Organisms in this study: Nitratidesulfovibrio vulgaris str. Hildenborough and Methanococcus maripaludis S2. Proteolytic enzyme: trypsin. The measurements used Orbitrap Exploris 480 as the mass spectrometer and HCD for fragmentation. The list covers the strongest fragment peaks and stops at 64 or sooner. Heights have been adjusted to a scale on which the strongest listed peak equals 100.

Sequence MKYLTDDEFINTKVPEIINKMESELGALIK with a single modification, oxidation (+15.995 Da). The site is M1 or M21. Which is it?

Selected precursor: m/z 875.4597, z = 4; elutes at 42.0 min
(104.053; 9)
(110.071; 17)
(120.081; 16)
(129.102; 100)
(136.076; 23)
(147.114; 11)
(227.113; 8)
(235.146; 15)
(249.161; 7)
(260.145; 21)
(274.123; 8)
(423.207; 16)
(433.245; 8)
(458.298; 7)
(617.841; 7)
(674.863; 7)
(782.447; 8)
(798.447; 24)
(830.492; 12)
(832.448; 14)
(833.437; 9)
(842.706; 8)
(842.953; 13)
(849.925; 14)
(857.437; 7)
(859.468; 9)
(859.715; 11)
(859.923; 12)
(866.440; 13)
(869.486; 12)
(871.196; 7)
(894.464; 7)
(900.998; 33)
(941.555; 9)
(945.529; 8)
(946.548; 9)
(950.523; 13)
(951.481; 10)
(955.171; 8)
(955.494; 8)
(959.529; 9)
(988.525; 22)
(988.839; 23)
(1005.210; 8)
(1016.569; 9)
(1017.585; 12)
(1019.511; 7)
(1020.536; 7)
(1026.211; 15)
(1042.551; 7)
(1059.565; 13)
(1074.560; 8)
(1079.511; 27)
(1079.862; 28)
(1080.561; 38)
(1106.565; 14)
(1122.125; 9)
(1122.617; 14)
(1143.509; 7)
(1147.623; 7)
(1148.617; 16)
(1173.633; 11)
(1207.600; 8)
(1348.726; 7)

The modification is assigned to M21: MKYLTDDEFINTKVPEIINKM(ox)ESELGALIK. On the basis of b2 at 260.145, y16 2+ at 900.998 and y26 3+ at 988.525, the site that fits is M21, not M1.

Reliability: 0.99
Assignments: 147.114 is y1 +K, 830.492 is y8, 959.529 is y9 +E, 1106.565 is y10 +M(ox), 617.841 is y11 2+ +K, 1348.726 is y12 +N, 674.863 is y12 2+, 900.998 is y16 2+, 950.523 is y17 2+ +V, 1122.125 is y20 2+ +NTK, 988.525 is y26 3+, 1026.211 is y27 3+ +L, 842.706 is y29 4+ +KY, 260.145 is b2 +MK, 423.207 is b3 +Y, 1143.509 is b9, 849.925 is b14 2+, 1019.511 is b17 2+ +PEI, 1080.561 is b28 3+, 129.102 is y1-H2O, 871.196 is prec-NH3 4+, 104.053 is immonium M, 120.081 is immonium F, 136.076 is immonium Y, 842.953 is y29 4+ M+1